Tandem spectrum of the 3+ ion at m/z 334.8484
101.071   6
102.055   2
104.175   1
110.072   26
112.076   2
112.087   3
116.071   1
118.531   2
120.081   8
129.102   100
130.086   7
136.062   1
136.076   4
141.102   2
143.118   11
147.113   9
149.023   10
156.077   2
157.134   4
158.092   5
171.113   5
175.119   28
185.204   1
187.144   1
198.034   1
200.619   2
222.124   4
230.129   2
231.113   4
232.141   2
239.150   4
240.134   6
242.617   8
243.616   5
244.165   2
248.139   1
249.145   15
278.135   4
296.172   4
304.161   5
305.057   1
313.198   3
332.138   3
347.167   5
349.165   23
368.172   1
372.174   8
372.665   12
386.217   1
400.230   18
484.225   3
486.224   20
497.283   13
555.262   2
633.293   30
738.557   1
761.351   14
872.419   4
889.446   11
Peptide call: LKQFHC(pam)R (fairly confident)
Formula: C44H71N15O10S | Precursor error: +0.5 ppm | Backbone bonds with an ion: 6 of 6 | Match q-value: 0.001 | Protein match: Probable ATP-dependent RNA helicase DDX20 (Ddx20, Q9JJY4) | Position in protein: 356-362
Matched peaks: 175.119 -> y1 +R, 349.165 -> y2 +C(pam), 486.224 -> y3 +H, 243.616 -> y3^2, 633.293 -> y4 +F, 761.351 -> y5 +Q, 889.446 -> y6 +K, 158.092 -> y1-NH3, 332.138 -> y2-NH3, 372.665 -> y5-NH3^2, 872.419 -> y6-NH3, 101.071 -> imm Q, 110.072 -> imm H, 112.087 -> imm R-NH3, 120.081 -> imm F

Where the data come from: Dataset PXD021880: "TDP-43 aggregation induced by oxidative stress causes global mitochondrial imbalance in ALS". Taxon: Mus musculus. The proteins had been digested by trypsin. Run on Q Exactive HF. These are deconvoluted peaks, so an ion of higher charge, the precursor included, can appear at its 1+ m/z.